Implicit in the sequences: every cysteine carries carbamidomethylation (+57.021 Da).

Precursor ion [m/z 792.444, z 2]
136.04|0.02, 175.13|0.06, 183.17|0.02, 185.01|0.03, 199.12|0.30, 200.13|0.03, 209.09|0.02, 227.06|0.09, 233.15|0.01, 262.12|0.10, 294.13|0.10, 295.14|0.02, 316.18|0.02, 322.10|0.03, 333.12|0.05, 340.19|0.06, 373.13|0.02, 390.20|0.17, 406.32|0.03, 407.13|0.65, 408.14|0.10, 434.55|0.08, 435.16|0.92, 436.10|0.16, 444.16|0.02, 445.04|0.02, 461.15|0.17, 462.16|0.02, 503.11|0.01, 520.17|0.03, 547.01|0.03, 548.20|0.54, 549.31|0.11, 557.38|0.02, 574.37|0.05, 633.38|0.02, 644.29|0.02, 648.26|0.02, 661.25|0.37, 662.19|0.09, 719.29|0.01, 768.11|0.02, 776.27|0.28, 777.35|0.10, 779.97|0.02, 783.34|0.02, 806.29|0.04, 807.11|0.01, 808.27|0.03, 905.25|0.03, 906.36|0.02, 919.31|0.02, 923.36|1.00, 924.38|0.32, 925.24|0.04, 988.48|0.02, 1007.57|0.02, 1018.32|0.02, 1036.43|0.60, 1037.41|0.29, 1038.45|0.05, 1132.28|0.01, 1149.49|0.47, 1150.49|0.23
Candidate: [Gln->pyro-Glu]-QPLILIFDSLAGASR (0.99)
Modified residues: cyclisation to pyroglutamate on the N-terminus
Chemical formula: C73H118N18O21
Calculated mass: 1582.8719 Da
Share of listed intensity explained: 85%
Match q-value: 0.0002
Protein match: LD13895p (velo, Q9VRY4)
Measured neutral mass: 1582.873 Da
Residues the ladder does not order: Q1-P2
Explained peaks:
y1	175.13
b2	209.09
y2	262.12
a3	294.13
b3	322.10
y3	333.12
y4-17	373.13
y4	390.20
a4	407.13
b4	435.16
b4 M+1	436.10
y5-17	444.16
y5	461.15
y5 M+1	462.16
a5	520.17
b5	548.20
b5 M+1	549.31
y6	574.37
a6	633.38
y7	661.25
y7 M+1	662.19
y8	776.27
y8 M+1	777.35
b7	808.27
y9-18	905.25
y9	923.36
y9 M+1	924.38
y10	1036.43
y10 M+1	1037.41
y11	1149.49
y11 M+1	1150.49

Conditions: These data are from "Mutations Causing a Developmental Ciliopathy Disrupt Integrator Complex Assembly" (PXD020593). Species in the dataset: Drosophila melanogaster and Homo sapiens. Protein cleavage by trypsin. Acquisition was done on Orbitrap Fusion. The fragment scans are low resolution (about ±0.5 m/z).